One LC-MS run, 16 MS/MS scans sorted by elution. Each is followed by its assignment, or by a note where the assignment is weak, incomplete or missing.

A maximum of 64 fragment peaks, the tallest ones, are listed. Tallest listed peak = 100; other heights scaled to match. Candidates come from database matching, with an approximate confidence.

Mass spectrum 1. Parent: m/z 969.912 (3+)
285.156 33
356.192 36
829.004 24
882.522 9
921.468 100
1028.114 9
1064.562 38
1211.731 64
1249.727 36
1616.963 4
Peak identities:
ion	m/z
b4	285.156
b5	356.192
b19^2	829.004
y9	882.522
y22^2	1028.114
y26^2	1211.731
y13	1249.727
y17	1616.963
Sequence: AAAAAKPAAKPAAKAPAAKPAAKPAATKAPAR isolated at M+2 (confidence 60%)
Neutral mass: 2906.714 Da (M+2 peak)

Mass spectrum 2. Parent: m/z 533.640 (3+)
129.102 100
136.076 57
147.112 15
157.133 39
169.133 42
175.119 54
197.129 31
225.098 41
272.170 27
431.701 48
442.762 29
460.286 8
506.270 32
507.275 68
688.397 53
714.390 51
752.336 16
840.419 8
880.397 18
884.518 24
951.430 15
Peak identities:
ion	m/z
y1	175.119
y8^2	442.762
y4	460.286
y6	688.397
b7	714.390
y8	884.518
Sequence: SRTPSGKPVDIIATR isolated at M+1 (confidence 90%)
Chemical formula: C68H120N22O22; Intensity explained: 28%; Backbone bonds with an ion: 4 of 14; Neutral mass: 1597.898 Da (M+1 peak)

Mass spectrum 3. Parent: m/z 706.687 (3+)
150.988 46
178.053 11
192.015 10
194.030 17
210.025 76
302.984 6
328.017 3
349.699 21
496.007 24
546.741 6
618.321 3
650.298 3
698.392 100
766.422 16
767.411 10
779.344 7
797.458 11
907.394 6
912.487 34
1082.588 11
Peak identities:
ion	m/z
y6^2	349.699
b10^2	546.741
b6	650.298
y6	698.392
b7	779.344
y7	797.458
b8	907.394
y8	912.487
y10	1082.588
Sequence: ANQHAQEQQGLDVPQNLAR isolated at M+1 (confidence 90%)
Chemical formula: C87H141N31O31; Intensity explained: 47%; Backbone bonds with an ion: 8 of 18; Neutral mass: 2117.039 Da (M+1 peak)

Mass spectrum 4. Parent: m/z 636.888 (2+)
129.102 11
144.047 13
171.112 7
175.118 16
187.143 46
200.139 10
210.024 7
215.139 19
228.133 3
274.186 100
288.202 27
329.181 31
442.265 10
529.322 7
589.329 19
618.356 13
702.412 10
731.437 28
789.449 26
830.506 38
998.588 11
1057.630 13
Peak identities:
ion	m/z
y1	175.118
a2	187.143
int. LN-28	200.139
b2	215.139
int. LN	228.133
y2	274.186
b3	329.181
b4	442.265
y9^2	529.322
y5	618.356
y6	731.437
y7	830.506
b9	998.588
y9	1057.630
Sequence: TLNIVLKTDVR isolated at M+1 (confidence 99%)
Chemical formula: C56H102N16O17; Intensity explained: 74%; Backbone bonds with an ion: 7 of 10; Neutral mass: 1271.761 Da (M+1 peak)

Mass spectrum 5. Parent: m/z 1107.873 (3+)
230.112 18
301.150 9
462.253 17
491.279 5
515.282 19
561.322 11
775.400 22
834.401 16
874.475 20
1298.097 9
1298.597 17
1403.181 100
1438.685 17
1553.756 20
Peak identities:
ion	m/z
int. TQ	230.112
int. TQA	301.150
y4	491.279
b5	515.282
y7	834.401
y22^2	1298.097
y22^2 M+1	1298.597
y24^2	1403.181
y25^2	1438.685
Sequence: TITQAPIWC(+57.02)SSDLRDGNQSLIEPMDSEKK isolated at M+2 (confidence 60%)
Neutral mass: 3320.597 Da (M+2 peak)

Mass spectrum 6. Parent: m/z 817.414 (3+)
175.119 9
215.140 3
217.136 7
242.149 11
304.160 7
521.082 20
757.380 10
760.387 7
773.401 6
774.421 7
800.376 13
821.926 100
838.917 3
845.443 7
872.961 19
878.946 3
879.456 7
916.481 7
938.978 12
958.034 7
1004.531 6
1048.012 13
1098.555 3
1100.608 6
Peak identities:
ion	m/z
y1	175.119
y14^2	773.401
y15^2	821.926
y7	845.443
y16^2	878.946
y8	916.481
y10	1100.608
Sequence: FGTC(+57.02)LLNPPQGYALADIEQGKR isolated at M+2 (confidence 50%) / FGTC(+57.02)LLN(+0.98)PPQGYALADIEQGKR isolated at M+1 (confidence 40%)
Deamidation and a 13C precursor both add about 1 Da.
Neutral mass: 2449.220 Da (M+2 peak)

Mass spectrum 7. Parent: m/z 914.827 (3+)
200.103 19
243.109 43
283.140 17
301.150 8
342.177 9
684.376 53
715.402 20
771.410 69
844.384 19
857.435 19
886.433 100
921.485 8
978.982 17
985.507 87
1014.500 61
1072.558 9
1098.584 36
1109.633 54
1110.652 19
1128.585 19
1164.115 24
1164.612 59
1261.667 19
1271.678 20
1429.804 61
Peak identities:
ion	m/z
b2	200.103
int. QN	243.109
b3-18	283.140
b3	301.150
y7	684.376
y8	771.410
y9	886.433
y10	985.507
y11	1098.584
b10	1109.633
y20^2	1128.585
y21^2	1164.115
y21^2 M+1	1164.612
y12	1261.667
Sequence: AQTIALQNRLPC(+57.02)IYLVDSGGANLPR isolated at M+2 (confidence 90%)
Chemical formula: C119H198N36O36S; Intensity explained: 70%; Backbone bonds with an ion: 11 of 24; Neutral mass: 2741.459 Da (M+2 peak)

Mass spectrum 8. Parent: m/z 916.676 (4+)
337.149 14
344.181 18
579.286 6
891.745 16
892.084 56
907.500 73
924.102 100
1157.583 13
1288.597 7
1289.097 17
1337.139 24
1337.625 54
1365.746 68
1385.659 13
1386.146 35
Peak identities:
ion	m/z
b3	344.181
y22^3	891.745
y22^3 M+1	892.084
y23^3	924.102
y21^2	1288.597
y21^2 M+1	1289.097
y22^2	1337.139
y23^2	1385.659
Sequence: TLEWSTSSPPPFYNFAHMPEKVGLDC(+57.02)WHEAK isolated at M+2 (confidence 40%) / TLEWSTSSPPPFYN(+0.98)FAHMPEKVGLDC(+57.02)WHEAK isolated at M+1 (confidence 15%)
Deamidation and a 13C precursor both add about 1 Da.
Neutral mass: 3662.675 Da (M+2 peak)

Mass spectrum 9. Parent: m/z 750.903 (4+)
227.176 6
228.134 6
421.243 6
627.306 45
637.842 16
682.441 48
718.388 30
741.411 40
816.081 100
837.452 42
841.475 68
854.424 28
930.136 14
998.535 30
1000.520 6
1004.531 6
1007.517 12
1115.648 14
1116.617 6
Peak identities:
ion	m/z
y7^2	421.243
b5	682.441
y7	841.475
b18^2	998.535
y8	1004.531
Sequence: RLWLIPQGAKPSEGAYLDYPLDDLLR isolated at M+1 (confidence 60%)
Neutral mass: 2999.583 Da (M+1 peak)

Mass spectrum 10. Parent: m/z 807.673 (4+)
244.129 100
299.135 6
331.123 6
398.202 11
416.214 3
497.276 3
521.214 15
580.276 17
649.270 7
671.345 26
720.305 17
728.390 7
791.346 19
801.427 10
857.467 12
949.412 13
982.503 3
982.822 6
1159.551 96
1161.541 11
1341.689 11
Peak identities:
ion	m/z
int. VTNT	416.214
y4	521.214
y11^2	580.276
y5	649.270
b12^2	671.345
y6	720.305
y7	791.346
y9	949.412
y11	1159.551
b12	1341.689
Sequence: AIENIEKSVLDELVVTNTVPLSAAAQAC(+57.02)DR isolated at M+1 (confidence 60%)
Neutral mass: 3226.663 Da (M+1 peak)

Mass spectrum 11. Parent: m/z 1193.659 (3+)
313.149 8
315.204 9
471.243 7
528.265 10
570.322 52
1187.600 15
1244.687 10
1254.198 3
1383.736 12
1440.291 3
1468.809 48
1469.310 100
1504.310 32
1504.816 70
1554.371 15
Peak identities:
ion	m/z
y3	315.204
b4	471.243
b5	570.322
y23^2	1244.687
b23-17^2	1254.198
b25^2	1383.736
b26^2	1440.291
y27^2	1468.809
y27^2 M+1	1469.310
b27^2	1504.310
b27^2 M+1	1504.816
Sequence: IDLEVAPHTLIPRPDTELLVETALELQPASPAK isolated at M+2 (confidence 90%)
Chemical formula: C161H266N40O51; Intensity explained: 88%; Backbone bonds with an ion: 8 of 32; Neutral mass: 3577.955 Da (M+2 peak)

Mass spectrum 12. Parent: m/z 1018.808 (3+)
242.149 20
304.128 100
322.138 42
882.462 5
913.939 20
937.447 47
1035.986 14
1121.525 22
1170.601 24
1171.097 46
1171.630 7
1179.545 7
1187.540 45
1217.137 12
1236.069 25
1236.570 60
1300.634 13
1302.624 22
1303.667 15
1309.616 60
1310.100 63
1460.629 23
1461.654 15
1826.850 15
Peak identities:
ion	m/z
b3-18	304.128
b3	322.138
y16^2	913.939
y8	937.447
y20^2	1121.525
y10	1187.540
y22^2	1236.069
y22^2 M+1	1236.570
y11	1300.634
y23^2	1309.616
y12	1460.629
b14-18	1461.654
y16	1826.850
Sequence: GTYLFDNGDDKPGVIC(+57.02)LSYSWMSDALK isolated at M+2 (confidence 55%) / GTYLFDNGDDKPGVIC(+57.02)LSYAWM(+15.99)SDALK isolated at M+2 (confidence 30%)
More than one peptide fits the precursor and some of the fragments.
Neutral mass: 3053.402 Da (M+2 peak)

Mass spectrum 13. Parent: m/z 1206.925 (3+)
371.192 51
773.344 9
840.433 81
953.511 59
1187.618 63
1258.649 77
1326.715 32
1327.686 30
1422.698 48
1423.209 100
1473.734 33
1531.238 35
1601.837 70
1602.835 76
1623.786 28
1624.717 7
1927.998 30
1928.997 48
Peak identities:
ion	m/z
b3	371.192
b6	773.344
y7	840.433
y8	953.511
y10	1187.618
y11	1258.649
y24^2	1422.698
y24^2 M+1	1423.209
y14	1601.837
y14 M+1	1602.835
y27^2	1623.786
y17	1927.998
y17 M+1	1928.997
Sequence: LEQWDTPYNLYHEPQTPFVASFIGQGYFIR isolated at M+2 (confidence 85%)
Chemical formula: C172H238N40O47; Intensity explained: 84%; Backbone bonds with an ion: 8 of 29; Neutral mass: 3617.753 Da (M+2 peak)

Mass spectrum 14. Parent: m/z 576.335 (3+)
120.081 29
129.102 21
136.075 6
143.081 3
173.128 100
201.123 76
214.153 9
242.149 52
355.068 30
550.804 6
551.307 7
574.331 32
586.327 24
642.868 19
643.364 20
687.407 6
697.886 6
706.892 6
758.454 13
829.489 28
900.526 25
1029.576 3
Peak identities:
ion	m/z
int. AA	143.081
a2	173.128
b2	201.123
int. LQ-28	214.153
int. LQ	242.149
y11^2	550.804
y11^2 M+1	551.307
y5	574.331
y12^2	586.327
y13^2	642.868
y13^2 M+1	643.364
y6	687.407
y14-18^2	697.886
y14^2	706.892
y7	758.454
y8	829.489
y9	900.526
y10	1029.576
Sequence: SLLQLAAEAAALAEKAR isolated at M+1 (confidence 99%)
Chemical formula: C75H132N22O24; Intensity explained: 84%; Backbone bonds with an ion: 11 of 16; Neutral mass: 1725.983 Da (M+1 peak)

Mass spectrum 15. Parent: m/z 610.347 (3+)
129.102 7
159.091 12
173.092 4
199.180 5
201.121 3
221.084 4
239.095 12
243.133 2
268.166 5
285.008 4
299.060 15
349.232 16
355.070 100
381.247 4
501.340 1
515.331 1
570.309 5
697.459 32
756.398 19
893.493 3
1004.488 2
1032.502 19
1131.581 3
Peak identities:
ion	m/z
y1-18	129.102
immonium W	159.091
int. PVA	268.166
y7^2	349.232
int. PVAL	381.247
y5	501.340
b4	570.309
y7	697.459
b5	756.398
b7	1032.502
b8	1131.581
Sequence: RNLWWFEVPVALLGK isolated at M+1 (confidence 90%)
Chemical formula: C90H134N22O19; Intensity explained: 44%; Backbone bonds with an ion: 5 of 14; Neutral mass: 1828.019 Da (M+1 peak)

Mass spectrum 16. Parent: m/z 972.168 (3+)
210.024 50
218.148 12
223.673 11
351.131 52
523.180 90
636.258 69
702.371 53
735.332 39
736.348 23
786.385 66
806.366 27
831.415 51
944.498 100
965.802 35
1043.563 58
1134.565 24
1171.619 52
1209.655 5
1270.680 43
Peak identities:
ion	m/z
y2	218.148
y7	702.371
y8	831.415
y9	944.498
y10	1043.563
y11	1171.619
y12	1270.680
Sequence: GFFGDLVAFM(+15.99)TSGPVVVQVLEGENAIAK isolated at M+3 (confidence 90%)
Chemical formula: C133H207N31O40S; Intensity explained: 43%; Backbone bonds with an ion: 7 of 27; Neutral mass: 2913.482 Da (M+3 peak)

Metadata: Origin (species): Pseudomonas putida KT2440. Sample conditions: strain: PaW85 (KT2440 isogenic); material: whole cells; genotype: truA deletion; medium: M9 glucose + casamino acids; time: mid-log phase. Enzymatic digestion was performed using trypsin. Acquisition was done on LTQ Orbitrap XL.